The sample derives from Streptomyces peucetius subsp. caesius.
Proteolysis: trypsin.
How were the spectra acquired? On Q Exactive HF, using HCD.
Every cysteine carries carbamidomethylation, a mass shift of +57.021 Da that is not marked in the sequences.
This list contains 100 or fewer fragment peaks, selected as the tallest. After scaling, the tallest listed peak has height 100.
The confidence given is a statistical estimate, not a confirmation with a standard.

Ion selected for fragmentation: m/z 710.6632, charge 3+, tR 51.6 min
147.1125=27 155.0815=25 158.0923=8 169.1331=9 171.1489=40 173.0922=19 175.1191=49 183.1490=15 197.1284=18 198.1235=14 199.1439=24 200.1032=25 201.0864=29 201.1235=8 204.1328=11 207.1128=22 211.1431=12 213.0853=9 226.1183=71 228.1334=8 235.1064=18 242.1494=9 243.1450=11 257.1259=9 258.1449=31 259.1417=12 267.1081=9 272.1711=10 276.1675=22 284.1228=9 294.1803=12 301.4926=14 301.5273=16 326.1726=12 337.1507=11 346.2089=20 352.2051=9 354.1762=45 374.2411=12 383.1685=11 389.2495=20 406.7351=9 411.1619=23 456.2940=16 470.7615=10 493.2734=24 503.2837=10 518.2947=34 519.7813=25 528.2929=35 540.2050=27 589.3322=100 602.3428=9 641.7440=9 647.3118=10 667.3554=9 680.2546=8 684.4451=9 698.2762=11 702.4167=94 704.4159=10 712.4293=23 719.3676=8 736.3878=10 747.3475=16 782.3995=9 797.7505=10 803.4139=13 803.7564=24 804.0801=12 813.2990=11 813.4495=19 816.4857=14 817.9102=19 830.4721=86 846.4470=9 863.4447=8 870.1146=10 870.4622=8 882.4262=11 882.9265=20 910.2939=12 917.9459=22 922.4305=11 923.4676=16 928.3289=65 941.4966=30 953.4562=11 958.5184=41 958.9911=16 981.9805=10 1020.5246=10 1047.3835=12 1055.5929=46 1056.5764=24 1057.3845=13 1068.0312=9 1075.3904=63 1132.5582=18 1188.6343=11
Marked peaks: y1 175.1191, y2 276.1675, y3 389.2495, y4 518.2947, y5 589.3322, y6 702.4167, y7 830.4721, y8 958.5184, y9 1055.5929, y9^2+ 528.2929, b4 411.1619, b5 540.2050, b7 698.2762, b8 813.2990, b9 928.3289, b10 1075.3904, y1-NH3 158.0923, y2-NH3 259.1417, y7-NH3 813.4495, y7-H2O^2+ 406.7351, y8-NH3 941.4966, y8-H2O^2+ 470.7615, y9-NH3^2+ 519.7813, b7-H2O 680.2546, b10-H2O 1057.3845, b12-H2O^2+ 641.7440, a4 383.1685, int(AE-CO) 173.0922, int(PQ-CO) 198.1235, int(AE) 201.0864, int(PQ) 226.1183, int(QL) 242.1494, int(QQ) 257.1259, int(HE) 267.1081, int(PQQ) 354.1762
Best candidate: TDGHESADDFPQQLAELTR
Probability: 0.99
Elemental formula: C89H136N26O35
Calculated mass: 2128.9661 Da
Bond coverage: 14 of 18
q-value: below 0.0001
Stretches of unproven order: T1-H4, S6-A7